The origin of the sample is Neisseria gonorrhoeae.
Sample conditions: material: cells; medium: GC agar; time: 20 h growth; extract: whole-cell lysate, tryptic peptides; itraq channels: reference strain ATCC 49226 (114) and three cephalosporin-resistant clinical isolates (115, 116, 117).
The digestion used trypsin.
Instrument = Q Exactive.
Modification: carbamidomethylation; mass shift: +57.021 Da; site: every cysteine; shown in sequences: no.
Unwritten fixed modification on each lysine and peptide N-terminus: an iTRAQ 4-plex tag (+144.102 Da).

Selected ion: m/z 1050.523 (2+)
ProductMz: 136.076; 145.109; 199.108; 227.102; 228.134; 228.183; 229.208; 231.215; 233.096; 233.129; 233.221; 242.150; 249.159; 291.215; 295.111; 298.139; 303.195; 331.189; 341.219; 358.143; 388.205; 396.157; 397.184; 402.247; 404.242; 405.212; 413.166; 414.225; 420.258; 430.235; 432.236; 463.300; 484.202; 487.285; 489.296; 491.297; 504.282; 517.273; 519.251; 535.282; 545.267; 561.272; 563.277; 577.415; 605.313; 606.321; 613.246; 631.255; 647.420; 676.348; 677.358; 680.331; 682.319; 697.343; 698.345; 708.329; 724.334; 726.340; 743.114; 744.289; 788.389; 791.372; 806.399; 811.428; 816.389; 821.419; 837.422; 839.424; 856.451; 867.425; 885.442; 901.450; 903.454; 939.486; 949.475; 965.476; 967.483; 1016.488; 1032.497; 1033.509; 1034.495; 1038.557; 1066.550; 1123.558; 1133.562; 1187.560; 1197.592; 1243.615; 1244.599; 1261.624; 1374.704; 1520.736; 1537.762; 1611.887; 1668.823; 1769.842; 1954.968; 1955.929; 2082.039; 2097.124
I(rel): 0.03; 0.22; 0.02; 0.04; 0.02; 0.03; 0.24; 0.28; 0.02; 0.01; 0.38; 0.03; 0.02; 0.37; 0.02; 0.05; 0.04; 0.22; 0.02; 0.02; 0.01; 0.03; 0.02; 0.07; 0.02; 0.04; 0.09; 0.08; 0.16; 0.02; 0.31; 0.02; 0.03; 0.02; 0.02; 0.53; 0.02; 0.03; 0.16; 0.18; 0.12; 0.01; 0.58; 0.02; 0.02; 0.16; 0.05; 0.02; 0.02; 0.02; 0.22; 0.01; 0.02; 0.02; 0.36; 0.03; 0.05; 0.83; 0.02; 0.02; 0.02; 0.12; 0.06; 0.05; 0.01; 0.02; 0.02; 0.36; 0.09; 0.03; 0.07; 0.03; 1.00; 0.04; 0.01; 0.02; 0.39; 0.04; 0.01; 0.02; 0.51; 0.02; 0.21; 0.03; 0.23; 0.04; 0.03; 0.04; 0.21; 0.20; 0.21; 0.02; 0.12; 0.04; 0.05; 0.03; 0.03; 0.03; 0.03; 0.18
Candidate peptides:
* WTMYIQVMPEADAEK | near certain, 99%
Matched intensity: 79%
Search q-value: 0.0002
Organism: Neisseria gonorrhoeae
Neutral mass: 2099.031 Da
What each peak is:
* 903.454 = y(7)
* 726.340 = b(4)
* 563.277 = b(3)
* 491.297 = y(3)
* 1034.495 = y(8)
* 967.483 = b(6)
* 291.215 = y(1)
* 698.345 = a(4)
* 839.424 = b(5)
* 432.236 = b(2)
* 1133.562 = y(9)
* 331.189 = b(1)
* 145.109 = tag ion
* 677.358 = y(5)
* 1066.550 = b(7)
* 1374.704 = y(11)
* 1244.599 = y(10)-NH3
* 1261.624 = y(10)
* 535.282 = a(3)
* 420.258 = y(2)
* 606.321 = y(4)
* 545.267 = b(3)-H2O
* 1537.762 = y(12)
* 413.166 = int. PEAD
* 414.225 = b(2)-H2O
* 402.247 = y(2)-H2O
* 806.399 = y(6)
* 811.428 = a(5)
* 613.246 = int. PEADAE
* 298.139 = int. PEA
* 1668.823 = y(13)
* 227.102 = int. PE
* 939.486 = a(6)
* 1016.488 = y(8)-H2O
* 405.212 = int. YIQ
* 1243.615 = y(10)-H2O
* 303.195 = a(1)
* 708.329 = b(4)-H2O
* 1197.592 = b(8)
* 396.157 = int. TMY
* 242.150 = int. IQ
* 1769.842 = y(14)
* 484.202 = int. PEADA
* 136.076 = imm(Y)
* 341.219 = int. IQV
* 233.096 = int. TM
* 1038.557 = a(7)
* 228.134 = int. QV
* 199.108 = int. PE-CO
* 821.419 = b(5)-H2O
* 788.389 = y(6)-H2O
* 504.282 = int. YIQV
* 404.242 = a(2)
* 358.143 = int. MPE
* 1520.736 = y(12)-NH3
* 295.111 = int. MY
* 949.475 = b(6)-H2O